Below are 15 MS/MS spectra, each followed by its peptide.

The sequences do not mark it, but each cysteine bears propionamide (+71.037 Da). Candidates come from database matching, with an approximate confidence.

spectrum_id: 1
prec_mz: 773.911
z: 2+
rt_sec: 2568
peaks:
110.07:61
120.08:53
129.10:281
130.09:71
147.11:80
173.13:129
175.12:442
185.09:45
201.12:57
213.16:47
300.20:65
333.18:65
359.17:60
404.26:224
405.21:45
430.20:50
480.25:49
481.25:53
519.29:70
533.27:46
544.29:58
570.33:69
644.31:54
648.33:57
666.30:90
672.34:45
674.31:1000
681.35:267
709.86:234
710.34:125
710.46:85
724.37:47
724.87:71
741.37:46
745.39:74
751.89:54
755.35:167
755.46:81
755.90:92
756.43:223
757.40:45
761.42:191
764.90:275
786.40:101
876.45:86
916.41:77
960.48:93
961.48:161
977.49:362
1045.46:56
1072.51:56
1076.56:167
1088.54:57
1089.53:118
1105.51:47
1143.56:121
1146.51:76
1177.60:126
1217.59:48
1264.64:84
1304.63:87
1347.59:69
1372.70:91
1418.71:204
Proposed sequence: KGPSTVTDLEDTKR
Confidence in the match: 99%
Calculated mass: 1545.7999 Da | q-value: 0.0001 | Species: Homo sapiens
Assigned peaks:
mz,ion
175.12,y(1)
404.26,y(3)
519.29,y(4)
648.33,y(5)
761.42,y(6)
876.45,y(7)
977.49,y(8)
1076.56,y(9)
1177.60,y(10)
1264.64,y(11)
681.35,y(12)²⁺
1418.71,y(13)
709.86,y(13)²⁺
570.33,b(6)
786.40,b(8)
1143.56,b(11)
1372.70,b(13)
480.25,y(8)-H2O²⁺
672.34,y(12)-H2O²⁺
764.90,prec-H2O²⁺
173.13,internal TV-CO
185.09,internal PS
201.12,internal TV

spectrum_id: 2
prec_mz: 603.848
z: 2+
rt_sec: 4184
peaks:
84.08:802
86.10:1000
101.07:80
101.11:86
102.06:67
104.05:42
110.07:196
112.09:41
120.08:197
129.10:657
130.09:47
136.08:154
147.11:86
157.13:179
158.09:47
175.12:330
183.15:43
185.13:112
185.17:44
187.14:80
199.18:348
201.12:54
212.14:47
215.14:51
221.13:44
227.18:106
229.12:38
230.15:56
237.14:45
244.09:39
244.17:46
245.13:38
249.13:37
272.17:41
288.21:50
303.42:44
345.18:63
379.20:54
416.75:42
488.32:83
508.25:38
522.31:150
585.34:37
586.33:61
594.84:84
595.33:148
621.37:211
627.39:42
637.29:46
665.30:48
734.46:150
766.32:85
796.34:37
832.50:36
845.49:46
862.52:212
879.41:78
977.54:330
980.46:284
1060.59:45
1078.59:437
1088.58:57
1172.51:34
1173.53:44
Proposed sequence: KTDQLVSFLR
Confidence in the match: 99%
Calculated mass: 1205.6768 Da | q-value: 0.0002 | Species: Homo sapiens
Assigned peaks:
mz,ion
175.12,y(1)
288.21,y(2)
522.31,y(4)
621.37,y(5)
734.46,y(6)
862.52,y(7)
977.54,y(8)
1078.59,y(9)
230.15,b(2)
345.18,b(3)
586.33,b(5)
158.09,y(1)-NH3
845.49,y(7)-NH3
1060.59,y(9)-H2O
212.14,b(2)-H2O
101.11,a(1)
594.84,prec-H2O²⁺
595.33,prec-NH3²⁺
244.09,internal DQ
84.08,immonium K-NH3
86.10,immonium L/I
101.07,immonium Q
112.09,immonium R-NH3
120.08,immonium F

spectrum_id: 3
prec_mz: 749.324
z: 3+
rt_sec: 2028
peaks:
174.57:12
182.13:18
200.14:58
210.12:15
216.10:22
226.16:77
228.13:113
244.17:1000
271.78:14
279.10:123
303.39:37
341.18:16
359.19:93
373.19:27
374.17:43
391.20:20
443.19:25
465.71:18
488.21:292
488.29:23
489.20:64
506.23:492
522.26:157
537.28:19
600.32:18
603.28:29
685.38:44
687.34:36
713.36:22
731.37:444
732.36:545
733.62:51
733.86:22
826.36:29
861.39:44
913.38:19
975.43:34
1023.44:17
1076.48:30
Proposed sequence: SGAAHLCDSQETNCSTAGHSK
Confidence in the match: 90%
Calculated mass: 2244.9488 Da | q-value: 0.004 | Species: Homo sapiens
Assigned peaks:
mz,ion
600.32,y(6)
687.34,y(7)
861.39,y(8)
975.43,y(9)
488.21,y(9)²⁺
1076.48,y(10)
216.10,b(3)
537.28,b(6)
826.36,b(8)
913.38,b(9)
1023.44,b(10)-H2O

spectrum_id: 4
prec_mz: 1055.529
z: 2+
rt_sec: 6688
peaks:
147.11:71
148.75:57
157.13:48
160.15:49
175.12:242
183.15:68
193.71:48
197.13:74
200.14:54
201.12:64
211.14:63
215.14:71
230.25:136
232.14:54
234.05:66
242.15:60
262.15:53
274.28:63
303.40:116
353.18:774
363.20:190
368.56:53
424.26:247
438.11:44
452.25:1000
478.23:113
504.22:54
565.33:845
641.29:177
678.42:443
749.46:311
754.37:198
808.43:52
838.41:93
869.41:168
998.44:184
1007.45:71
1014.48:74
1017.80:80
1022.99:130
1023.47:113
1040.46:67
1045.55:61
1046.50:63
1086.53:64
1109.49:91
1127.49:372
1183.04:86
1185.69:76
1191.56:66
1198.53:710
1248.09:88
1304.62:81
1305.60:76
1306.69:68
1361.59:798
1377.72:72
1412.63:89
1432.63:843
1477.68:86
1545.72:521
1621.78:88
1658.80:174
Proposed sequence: [Gln->pyro-Glu]-QLQVLLAYAEEDIYDTSR
Confidence in the match: 99%
Calculated mass: 2109.0266 Da | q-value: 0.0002 | Species: Homo sapiens
Assigned peaks:
mz,ion
175.12,y(1)
262.15,y(2)
363.20,y(3)
478.23,y(4)
641.29,y(5)
754.37,y(6)
869.41,y(7)
998.44,y(8)
1127.49,y(9)
1198.53,y(10)
1361.59,y(11)
1432.63,y(12)
1545.72,y(13)
1658.80,y(14)
353.18,b(3)
452.25,b(4)
565.33,b(5)
678.42,b(6)
749.46,b(7)
1109.49,y(9)-H2O
197.13,a(2)
424.26,a(4)
1046.50,prec-H2O²⁺
242.15,internal LQ

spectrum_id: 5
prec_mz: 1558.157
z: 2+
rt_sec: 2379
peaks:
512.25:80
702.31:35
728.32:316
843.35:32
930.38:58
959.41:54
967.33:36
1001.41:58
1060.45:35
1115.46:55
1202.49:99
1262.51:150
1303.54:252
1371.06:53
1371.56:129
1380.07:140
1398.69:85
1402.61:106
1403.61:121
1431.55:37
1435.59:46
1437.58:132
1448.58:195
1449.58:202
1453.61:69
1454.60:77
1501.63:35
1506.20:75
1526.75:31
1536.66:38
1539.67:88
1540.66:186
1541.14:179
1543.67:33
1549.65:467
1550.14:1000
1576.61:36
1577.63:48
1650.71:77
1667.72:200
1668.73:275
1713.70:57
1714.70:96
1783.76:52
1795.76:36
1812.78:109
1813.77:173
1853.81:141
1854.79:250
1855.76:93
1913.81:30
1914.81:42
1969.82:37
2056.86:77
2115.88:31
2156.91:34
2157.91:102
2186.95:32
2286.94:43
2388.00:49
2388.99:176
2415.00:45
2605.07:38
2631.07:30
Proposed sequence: NKDQSEQETSDADQHVTSNASDSESSYR
Confidence in the match: 99%
Calculated mass: 3114.2882 Da | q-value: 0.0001 | Species: Homo sapiens
Assigned peaks:
mz,ion
512.25,y(4)
728.32,y(6)
843.35,y(7)
930.38,y(8)
1001.41,y(9)
1115.46,y(10)
1202.49,y(11)
1303.54,y(12)
1402.61,y(13)
1539.67,y(14)
1667.72,y(15)
2156.91,y(20)
702.31,b(6)
959.41,b(8)
1060.45,b(9)
1262.51,b(11)
1448.58,b(13)
1713.70,b(15)
1812.78,b(16)
1913.81,b(17)
2388.00,b(22)
1650.71,y(15)-NH3
1371.06,y(25)-NH3²⁺
1431.55,b(13)-NH3
1795.76,b(16)-NH3
1549.65,prec-NH3²⁺
1371.56,y(25)-NH3²⁺ M+1
1403.61,y(13) M+1
1449.58,b(13) M+1
1550.14,prec-NH3²⁺ M+1
1668.73,y(15) M+1
1714.70,b(15) M+1
1914.81,b(17) M+1

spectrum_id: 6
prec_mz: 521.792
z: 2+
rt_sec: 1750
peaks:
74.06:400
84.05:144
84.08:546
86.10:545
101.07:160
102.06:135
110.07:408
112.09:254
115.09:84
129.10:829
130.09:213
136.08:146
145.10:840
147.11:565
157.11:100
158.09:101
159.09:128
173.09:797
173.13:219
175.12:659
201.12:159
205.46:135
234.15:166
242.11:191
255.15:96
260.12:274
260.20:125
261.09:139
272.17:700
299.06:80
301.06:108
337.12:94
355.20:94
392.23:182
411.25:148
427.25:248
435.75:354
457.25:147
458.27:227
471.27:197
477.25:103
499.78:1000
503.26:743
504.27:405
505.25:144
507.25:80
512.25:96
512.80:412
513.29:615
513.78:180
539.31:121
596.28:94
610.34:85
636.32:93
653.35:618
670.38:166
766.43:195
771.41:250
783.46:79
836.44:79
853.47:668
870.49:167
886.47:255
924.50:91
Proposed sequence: TASLNQRPR
Confidence in the match: 99%
Calculated mass: 1041.5679 Da | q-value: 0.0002 | Species: Homo sapiens
Assigned peaks:
mz,ion
175.12,y(1)
272.17,y(2)
670.38,y(5)
783.46,y(6)
392.23,y(6)²⁺
870.49,y(7)
435.75,y(7)²⁺
471.27,y(8)²⁺
173.09,b(2)
260.12,b(3)
771.41,b(7)
157.11,y(1)-H2O
158.09,y(1)-NH3
255.15,y(2)-NH3
411.25,y(3)-NH3
539.31,y(4)-NH3
653.35,y(5)-NH3
766.43,y(6)-NH3
853.47,y(7)-NH3
924.50,y(8)-NH3
242.11,b(3)-H2O
355.20,b(4)-H2O
74.06,a(1)
145.10,a(2)
512.80,prec-H2O²⁺
513.29,prec-NH3²⁺
173.13,internal SL-CO
201.12,internal SL
84.05,immonium Q-NH3
86.10,immonium L/I
101.07,immonium Q
112.09,immonium R-NH3

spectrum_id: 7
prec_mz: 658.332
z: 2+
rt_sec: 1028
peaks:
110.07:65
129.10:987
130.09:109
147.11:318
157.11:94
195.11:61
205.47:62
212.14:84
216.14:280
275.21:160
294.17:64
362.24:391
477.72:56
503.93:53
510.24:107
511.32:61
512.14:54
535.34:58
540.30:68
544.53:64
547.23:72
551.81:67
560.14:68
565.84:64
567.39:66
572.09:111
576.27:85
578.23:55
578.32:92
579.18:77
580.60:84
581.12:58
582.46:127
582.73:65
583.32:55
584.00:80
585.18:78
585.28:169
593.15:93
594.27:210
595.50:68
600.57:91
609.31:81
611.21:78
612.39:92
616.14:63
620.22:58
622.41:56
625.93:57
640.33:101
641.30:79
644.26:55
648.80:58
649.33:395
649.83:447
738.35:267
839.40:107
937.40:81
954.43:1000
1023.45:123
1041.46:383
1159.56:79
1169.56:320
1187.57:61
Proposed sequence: RHSEVETDSKK
Confidence in the match: 99%
Calculated mass: 1314.6528 Da | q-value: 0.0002 | Species: Homo sapiens
Assigned peaks:
mz,ion
147.11,y(1)
275.21,y(2)
362.24,y(3)
578.32,y(5)
1159.56,y(10)
294.17,b(2)
510.24,b(4)
609.31,b(5)
738.35,b(6)
839.40,b(7)
954.43,b(8)
477.72,b(8)²⁺
1041.46,b(9)
1169.56,b(10)
585.28,b(10)²⁺
129.10,y(1)-H2O
130.09,y(1)-NH3
937.40,b(8)-NH3
1023.45,b(9)-H2O
576.27,b(10)-H2O²⁺
649.33,prec-H2O²⁺
649.83,prec-NH3²⁺
216.14,internal SK
110.07,immonium H

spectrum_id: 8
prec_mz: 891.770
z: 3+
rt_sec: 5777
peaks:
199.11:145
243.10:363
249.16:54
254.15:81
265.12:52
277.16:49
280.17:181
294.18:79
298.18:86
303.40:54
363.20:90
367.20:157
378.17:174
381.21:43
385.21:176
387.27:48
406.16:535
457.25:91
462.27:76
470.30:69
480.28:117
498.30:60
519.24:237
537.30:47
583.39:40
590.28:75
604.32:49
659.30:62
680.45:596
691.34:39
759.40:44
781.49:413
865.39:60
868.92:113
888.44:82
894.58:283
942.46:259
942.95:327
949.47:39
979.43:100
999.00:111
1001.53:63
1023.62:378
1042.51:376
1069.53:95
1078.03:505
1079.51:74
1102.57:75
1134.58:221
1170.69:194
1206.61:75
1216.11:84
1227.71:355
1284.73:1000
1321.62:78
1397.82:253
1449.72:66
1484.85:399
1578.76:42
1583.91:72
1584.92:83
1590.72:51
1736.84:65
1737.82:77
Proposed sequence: [Acetyl]-AEYLASIFGTEKDKVNCSFYFK
Confidence in the match: 99%
Calculated mass: 2672.2832 Da | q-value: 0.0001
Assigned peaks:
mz,ion
294.18,y(2)
457.25,y(3)
604.32,y(4)
691.34,y(5)
865.39,y(6)
979.43,y(7)
1206.61,y(9)
1321.62,y(10)
1449.72,y(11)
1578.76,y(12)
1736.84,y(14)
868.92,y(14)²⁺
942.46,y(15)²⁺
999.00,y(16)²⁺
1042.51,y(17)²⁺
1078.03,y(18)²⁺
1134.58,y(19)²⁺
1216.11,y(20)²⁺
243.10,b(2)
406.16,b(3)
519.24,b(4)
590.28,b(5)
277.16,y(2)-NH3
1069.53,y(18)-NH3²⁺
659.30,b(6)-H2O
378.17,a(3)
942.95,y(15)²⁺ M+1

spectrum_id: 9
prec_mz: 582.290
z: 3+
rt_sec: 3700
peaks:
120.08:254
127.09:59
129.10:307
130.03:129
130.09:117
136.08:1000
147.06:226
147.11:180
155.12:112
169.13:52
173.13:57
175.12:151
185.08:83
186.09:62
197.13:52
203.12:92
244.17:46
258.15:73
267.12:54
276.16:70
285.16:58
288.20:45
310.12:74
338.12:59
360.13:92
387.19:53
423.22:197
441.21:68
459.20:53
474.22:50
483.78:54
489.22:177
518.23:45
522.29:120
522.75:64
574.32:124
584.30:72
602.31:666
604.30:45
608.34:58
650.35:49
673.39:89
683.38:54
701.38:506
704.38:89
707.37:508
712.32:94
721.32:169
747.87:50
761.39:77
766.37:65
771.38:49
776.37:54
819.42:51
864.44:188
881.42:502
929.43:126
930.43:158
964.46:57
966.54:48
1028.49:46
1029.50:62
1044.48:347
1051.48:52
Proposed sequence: KSSGEIVYCGQVFEK
Confidence in the match: 99%
Calculated mass: 1743.8502 Da | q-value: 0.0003 | Species: Homo sapiens
Assigned peaks:
mz,ion
147.11,y(1)
276.16,y(2)
423.22,y(3)
522.29,y(4)
650.35,y(5)
707.37,y(6)
881.42,y(7)
441.21,y(7)²⁺
1044.48,y(8)
522.75,y(8)²⁺
602.31,b(6)
701.38,b(7)
864.44,b(8)
129.10,y(1)-H2O
130.09,y(1)-NH3
258.15,y(2)-H2O
285.16,b(3)-H2O
584.30,b(6)-H2O
683.38,b(7)-H2O
574.32,a(6)
673.39,a(7)
186.09,internal GQ
310.12,internal YC-CO
338.12,internal YC
360.13,internal CGQ
387.19,internal SGEI
459.20,internal CGQV
120.08,immonium F
136.08,immonium Y

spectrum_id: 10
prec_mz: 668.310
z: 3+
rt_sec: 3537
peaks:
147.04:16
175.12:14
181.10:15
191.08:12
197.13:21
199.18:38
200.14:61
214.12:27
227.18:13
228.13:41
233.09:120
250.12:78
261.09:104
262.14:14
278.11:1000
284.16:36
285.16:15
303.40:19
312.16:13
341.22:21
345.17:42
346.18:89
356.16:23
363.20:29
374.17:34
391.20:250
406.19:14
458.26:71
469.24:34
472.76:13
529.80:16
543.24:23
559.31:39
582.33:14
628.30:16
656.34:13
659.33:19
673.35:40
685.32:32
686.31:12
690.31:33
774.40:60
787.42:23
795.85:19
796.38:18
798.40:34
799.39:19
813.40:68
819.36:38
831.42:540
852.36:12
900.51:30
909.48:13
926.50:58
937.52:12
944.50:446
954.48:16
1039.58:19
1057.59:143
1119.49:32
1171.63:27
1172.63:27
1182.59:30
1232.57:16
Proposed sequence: VNAQDNELSNVEFHCGR
Confidence in the match: 90%
Calculated mass: 2001.8963 Da | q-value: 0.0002 | Species: Homo sapiens
Assigned peaks:
mz,ion
175.12,y(1)
406.19,y(3)
543.24,y(4)
690.31,y(5)
819.36,y(6)
1119.49,y(9)
1232.57,y(10)
795.85,y(13)²⁺
214.12,b(2)
285.16,b(3)

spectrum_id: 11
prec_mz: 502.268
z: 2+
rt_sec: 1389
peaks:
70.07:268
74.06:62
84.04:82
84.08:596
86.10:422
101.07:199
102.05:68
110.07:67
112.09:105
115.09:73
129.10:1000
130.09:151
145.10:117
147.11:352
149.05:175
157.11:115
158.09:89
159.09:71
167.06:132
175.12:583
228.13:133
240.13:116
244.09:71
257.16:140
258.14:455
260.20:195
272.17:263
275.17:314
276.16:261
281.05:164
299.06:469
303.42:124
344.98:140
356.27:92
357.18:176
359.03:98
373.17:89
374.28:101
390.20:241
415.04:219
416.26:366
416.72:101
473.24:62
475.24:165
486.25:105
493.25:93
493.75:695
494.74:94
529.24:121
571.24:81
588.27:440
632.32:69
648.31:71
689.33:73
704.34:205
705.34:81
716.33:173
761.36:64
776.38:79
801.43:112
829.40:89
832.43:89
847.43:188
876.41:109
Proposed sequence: RAASSDQLR
Confidence in the match: 99%
Calculated mass: 1002.5207 Da | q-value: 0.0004 | Species: Homo sapiens
Assigned peaks:
mz,ion
175.12,y(1)
416.26,y(3)
705.34,y(6)
776.38,y(7)
847.43,y(8)
473.24,b(5)
588.27,b(6)
716.33,b(7)
157.11,y(1)-H2O
158.09,y(1)-NH3
571.24,b(6)-NH3
493.75,prec-NH3²⁺
357.18,internal DQL
84.04,immonium Q-NH3
86.10,immonium L/I
101.07,immonium Q
112.09,immonium R-NH3

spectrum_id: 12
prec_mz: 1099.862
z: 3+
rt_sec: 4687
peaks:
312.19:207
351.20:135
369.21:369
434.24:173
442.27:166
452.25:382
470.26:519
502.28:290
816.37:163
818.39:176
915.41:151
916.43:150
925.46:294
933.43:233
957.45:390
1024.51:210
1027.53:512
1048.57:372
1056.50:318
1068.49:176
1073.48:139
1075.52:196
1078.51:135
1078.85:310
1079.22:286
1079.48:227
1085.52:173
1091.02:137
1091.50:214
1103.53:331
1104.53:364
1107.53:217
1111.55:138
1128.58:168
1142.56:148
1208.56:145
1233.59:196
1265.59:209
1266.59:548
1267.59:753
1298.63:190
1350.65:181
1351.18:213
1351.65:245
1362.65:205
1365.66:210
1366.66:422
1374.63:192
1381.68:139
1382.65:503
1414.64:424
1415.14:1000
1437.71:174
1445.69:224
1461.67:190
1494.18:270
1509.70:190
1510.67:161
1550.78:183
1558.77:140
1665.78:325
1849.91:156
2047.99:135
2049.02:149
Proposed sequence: TPIGTPAMNMATPTPGHIM[Oxidation]SM[Oxidation]TPEQLQAWR
Confidence in the match: 90%
Calculated mass: 3296.5450 Da | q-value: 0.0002 | Species: Homo sapiens
Assigned peaks:
mz,ion
1027.53,y(8)
1128.58,y(9)
1362.65,y(11)
1509.70,y(12)
957.45,y(16)²⁺
1056.50,y(18)²⁺
1142.56,y(20)²⁺
1414.64,y(25)²⁺
312.19,b(3)
369.21,b(4)
470.26,b(5)
1085.52,b(11)
1111.55,y(9)-NH3
1445.69,y(12)-CH4SO
1558.77,y(13)-CH4SO
1849.91,y(16)-CH4SO
925.46,y(16)-CH4SO²⁺
1024.51,y(18)-CH4SO²⁺
1382.65,y(25)-CH4SO²⁺
351.20,b(4)-H2O
452.25,b(5)-H2O
1068.49,b(11)-NH3
1265.59,b(13)-H2O
1266.59,b(13)-NH3
1366.66,b(14)-H2O
442.27,a(5)
1267.59,b(13)-NH3 M+1
1415.14,y(25)²⁺ M+1

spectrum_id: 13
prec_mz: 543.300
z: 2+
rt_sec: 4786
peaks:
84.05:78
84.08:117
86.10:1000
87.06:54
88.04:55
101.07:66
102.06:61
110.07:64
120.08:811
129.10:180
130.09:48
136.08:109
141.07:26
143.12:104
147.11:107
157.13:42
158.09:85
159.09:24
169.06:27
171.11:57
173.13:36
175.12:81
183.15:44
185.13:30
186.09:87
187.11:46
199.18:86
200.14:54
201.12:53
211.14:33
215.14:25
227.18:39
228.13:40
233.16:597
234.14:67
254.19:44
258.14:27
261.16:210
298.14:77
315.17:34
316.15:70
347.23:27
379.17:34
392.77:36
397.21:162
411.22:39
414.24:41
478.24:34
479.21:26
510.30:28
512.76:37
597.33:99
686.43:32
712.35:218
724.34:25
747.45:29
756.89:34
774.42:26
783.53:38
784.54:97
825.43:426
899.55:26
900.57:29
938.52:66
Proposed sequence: FLIDSIYSK
Confidence in the match: 99%
Calculated mass: 1084.5805 Da | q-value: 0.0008 | Species: Homo sapiens
Assigned peaks:
mz,ion
147.11,y(1)
234.14,y(2)
397.21,y(3)
597.33,y(5)
712.35,y(6)
825.43,y(7)
938.52,y(8)
261.16,b(2)
129.10,y(1)-H2O
130.09,y(1)-NH3
233.16,a(2)
173.13,internal SI-CO
199.18,internal LI-CO
201.12,internal SI
227.18,internal LI
298.14,internal IDS-H2O
316.15,internal IDS
479.21,internal DSIY
84.08,immonium K-NH3
86.10,immonium L/I
88.04,immonium D
120.08,immonium F
136.08,immonium Y

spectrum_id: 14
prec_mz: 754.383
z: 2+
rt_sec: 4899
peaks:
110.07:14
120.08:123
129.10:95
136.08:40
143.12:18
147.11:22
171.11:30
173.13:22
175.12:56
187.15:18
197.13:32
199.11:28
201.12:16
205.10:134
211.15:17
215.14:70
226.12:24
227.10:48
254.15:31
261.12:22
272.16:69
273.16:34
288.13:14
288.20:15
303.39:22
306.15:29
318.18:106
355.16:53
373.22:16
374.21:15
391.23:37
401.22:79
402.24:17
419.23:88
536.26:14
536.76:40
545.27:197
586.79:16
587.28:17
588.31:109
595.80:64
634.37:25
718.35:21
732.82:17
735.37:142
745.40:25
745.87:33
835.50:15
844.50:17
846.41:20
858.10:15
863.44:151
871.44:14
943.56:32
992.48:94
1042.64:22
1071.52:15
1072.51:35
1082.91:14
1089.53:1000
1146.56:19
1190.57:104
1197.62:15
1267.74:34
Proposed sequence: FGLTPEQFGENLR
Confidence in the match: 99%
Calculated mass: 1506.7467 Da | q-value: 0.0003 | Species: Homo sapiens
Assigned peaks:
mz,ion
175.12,y(1)
288.20,y(2)
402.24,y(3)
588.31,y(5)
735.37,y(6)
863.44,y(7)
992.48,y(8)
1089.53,y(9)
545.27,y(9)²⁺
1190.57,y(10)
595.80,y(10)²⁺
205.10,b(2)
318.18,b(3)
419.23,b(4)
718.35,y(6)-NH3
846.41,y(7)-NH3
1071.52,y(9)-H2O
1072.51,y(9)-NH3
536.26,y(9)-H2O²⁺
536.76,y(9)-NH3²⁺
586.79,y(10)-H2O²⁺
587.28,y(10)-NH3²⁺
401.22,b(4)-H2O
391.23,a(4)
745.87,prec-NH3²⁺
143.12,internal GL-CO
171.11,internal GL
187.15,internal LT-CO
197.13,internal LT-H2O
199.11,internal TP
215.14,internal LT
227.10,internal PE
254.15,internal GLT-H2O
272.16,internal GLT
355.16,internal PEQ
120.08,immonium F

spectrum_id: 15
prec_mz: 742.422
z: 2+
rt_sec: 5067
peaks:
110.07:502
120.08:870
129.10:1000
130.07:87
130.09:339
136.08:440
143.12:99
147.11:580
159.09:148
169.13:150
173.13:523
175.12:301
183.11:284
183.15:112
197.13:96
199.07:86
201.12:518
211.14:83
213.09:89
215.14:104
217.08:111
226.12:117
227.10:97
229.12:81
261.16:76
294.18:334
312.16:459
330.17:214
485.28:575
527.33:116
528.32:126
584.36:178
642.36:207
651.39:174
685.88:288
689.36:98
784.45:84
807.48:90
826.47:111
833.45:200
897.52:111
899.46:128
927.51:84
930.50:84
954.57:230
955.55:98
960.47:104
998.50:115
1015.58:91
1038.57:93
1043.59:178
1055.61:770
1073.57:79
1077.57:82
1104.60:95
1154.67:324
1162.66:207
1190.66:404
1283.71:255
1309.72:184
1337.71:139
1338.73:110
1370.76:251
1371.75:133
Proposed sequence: LSEVTFRPLFFK
Confidence in the match: 99%
Calculated mass: 1482.8235 Da | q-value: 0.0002 | Species: Homo sapiens
Assigned peaks:
mz,ion
147.11,y(1)
294.18,y(2)
651.39,y(5)
807.48,y(6)
1055.61,y(8)
1154.67,y(9)
1283.71,y(10)
642.36,y(10)²⁺
1370.76,y(11)
685.88,y(11)²⁺
201.12,b(2)
330.17,b(3)
833.45,b(7)
930.50,b(8)
1043.59,b(9)
1190.66,b(10)
1337.71,b(11)
129.10,y(1)-H2O
130.09,y(1)-NH3
1038.57,y(8)-NH3
183.11,b(2)-H2O
312.16,b(3)-H2O
173.13,a(2)
1162.66,a(10)
1309.72,a(11)
183.15,internal PL-CO
199.07,internal SE-H2O
211.14,internal PL
217.08,internal SE
229.12,internal EV
120.08,immonium F

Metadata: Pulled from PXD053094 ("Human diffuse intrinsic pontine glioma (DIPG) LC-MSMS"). Taxon: Homo sapiens. Experimental condition: material: anti-Flag immunoprecipitate from whole-cell lysate; extract: Flag affinity pull-down, SDS-PAGE gel bands. Peptides were produced with trypsin as the protease. Instrument = Q Exactive HF; fragmentation = HCD.